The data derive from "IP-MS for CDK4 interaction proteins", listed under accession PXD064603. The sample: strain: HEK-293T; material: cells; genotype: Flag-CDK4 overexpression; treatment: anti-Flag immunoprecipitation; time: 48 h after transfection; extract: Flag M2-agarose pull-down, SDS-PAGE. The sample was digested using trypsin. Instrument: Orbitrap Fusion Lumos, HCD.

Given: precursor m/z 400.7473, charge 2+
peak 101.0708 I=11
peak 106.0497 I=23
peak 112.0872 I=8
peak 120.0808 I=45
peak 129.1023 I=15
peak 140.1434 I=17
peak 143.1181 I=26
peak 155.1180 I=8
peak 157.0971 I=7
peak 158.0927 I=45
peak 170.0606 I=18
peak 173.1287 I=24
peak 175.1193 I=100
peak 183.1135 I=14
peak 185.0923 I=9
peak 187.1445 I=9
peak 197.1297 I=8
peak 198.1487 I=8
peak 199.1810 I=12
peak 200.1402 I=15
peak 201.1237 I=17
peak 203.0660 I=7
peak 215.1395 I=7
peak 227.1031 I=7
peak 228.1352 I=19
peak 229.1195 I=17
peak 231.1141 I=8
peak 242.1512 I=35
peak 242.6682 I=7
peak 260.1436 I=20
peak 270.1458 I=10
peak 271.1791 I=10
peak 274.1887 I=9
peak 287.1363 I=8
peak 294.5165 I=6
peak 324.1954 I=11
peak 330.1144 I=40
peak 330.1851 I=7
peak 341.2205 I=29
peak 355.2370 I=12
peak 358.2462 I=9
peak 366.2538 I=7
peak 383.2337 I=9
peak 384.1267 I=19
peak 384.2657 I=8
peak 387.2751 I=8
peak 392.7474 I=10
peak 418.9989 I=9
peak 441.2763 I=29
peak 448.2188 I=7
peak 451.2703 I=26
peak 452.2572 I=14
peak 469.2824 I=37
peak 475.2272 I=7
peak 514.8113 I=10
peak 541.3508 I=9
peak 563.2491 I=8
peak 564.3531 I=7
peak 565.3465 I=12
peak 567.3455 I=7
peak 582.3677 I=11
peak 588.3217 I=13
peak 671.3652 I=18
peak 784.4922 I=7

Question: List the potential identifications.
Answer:
#1 QVLQLLS (prob. 98%)

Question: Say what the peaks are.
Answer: 101.07 (a1); 106.05 (y1); 200.14 (a2); 201.12 (y2-H2O); 228.14 (b2); 324.20 (b3-NH3); 341.22 (b3); 355.24 (internal LQL); 451.27 (b4-H2O); 452.26 (b4-NH3); 469.28 (b4); 564.35 (b5-H2O); 565.35 (b5-NH3); 582.37 (b5)

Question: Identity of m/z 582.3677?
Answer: The m/z 582.3677 peak is b5, meaning the first 5 residues (QVLQL), charge 1+.

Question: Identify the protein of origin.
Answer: Protein cholesin (CHLSN, Q9BRJ6), residues 188 to 194 (shared; other genes: 1).

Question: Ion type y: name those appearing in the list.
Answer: y1.

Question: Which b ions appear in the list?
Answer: b2, b3, b4 and b5.